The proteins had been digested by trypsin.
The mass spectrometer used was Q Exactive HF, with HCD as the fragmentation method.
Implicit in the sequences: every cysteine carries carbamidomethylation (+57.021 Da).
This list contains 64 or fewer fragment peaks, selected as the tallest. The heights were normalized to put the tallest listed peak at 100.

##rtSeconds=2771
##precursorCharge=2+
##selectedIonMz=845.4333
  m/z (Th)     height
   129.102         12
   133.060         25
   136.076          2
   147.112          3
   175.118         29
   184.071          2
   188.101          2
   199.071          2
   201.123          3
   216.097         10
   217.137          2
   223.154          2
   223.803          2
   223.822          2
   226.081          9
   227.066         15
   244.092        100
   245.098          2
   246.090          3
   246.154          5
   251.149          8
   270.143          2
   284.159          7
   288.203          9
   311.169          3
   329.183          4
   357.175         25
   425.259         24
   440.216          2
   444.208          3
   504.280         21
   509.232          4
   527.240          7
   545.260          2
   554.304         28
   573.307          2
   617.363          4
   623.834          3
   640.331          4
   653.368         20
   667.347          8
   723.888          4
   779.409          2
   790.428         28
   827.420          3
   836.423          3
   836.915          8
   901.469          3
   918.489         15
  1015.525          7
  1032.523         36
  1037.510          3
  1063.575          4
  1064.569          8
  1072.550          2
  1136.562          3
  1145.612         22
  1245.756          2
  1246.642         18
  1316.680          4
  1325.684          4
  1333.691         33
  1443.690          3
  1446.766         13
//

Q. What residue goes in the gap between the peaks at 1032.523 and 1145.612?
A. A difference of 113.089 is observed; it matches leucine or isoleucine (L/I), residue mass 113.084.

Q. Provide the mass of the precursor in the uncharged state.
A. (m/z − 1.00728) × 2 = 1688.852 Da.

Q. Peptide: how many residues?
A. Its length is 14 residues.

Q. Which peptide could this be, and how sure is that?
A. DQLSTLNQHVEHLR (99%)

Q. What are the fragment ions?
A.
175.118 y1
201.123 LS internal
216.097 a2
223.154 HL-CO internal
226.081 b2-H2O
227.066 b2-NH3
244.092 b2
251.149 HL internal
288.203 y2
329.183 a3
357.175 b3
425.259 y3
444.208 b4
527.240 b5-H2O
545.260 b5
554.304 y4
573.307 y9(2+)
623.834 y10(2+)
640.331 b6-H2O
653.368 y5
667.347 y11(2+)
723.888 y12(2+)
779.409 y13-NH3(2+)
790.428 y6
836.423 precursor-H2O(2+)
836.915 precursor-NH3(2+)
901.469 y7-NH3
918.489 y7
1032.523 y8
1037.510 b9
1136.562 b10
1145.612 y9
1246.642 y10
1316.680 y11-NH3
1333.691 y11
1446.766 y12

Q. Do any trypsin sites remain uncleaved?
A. No.

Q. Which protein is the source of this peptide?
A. Undifferentiated embryonic cell transcription factor 1 (Utf1, Q6J1H4), residues 296 to 309.

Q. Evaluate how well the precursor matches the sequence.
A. The calculated value is m/z 845.4370, and the resulting error is -4.4 ppm.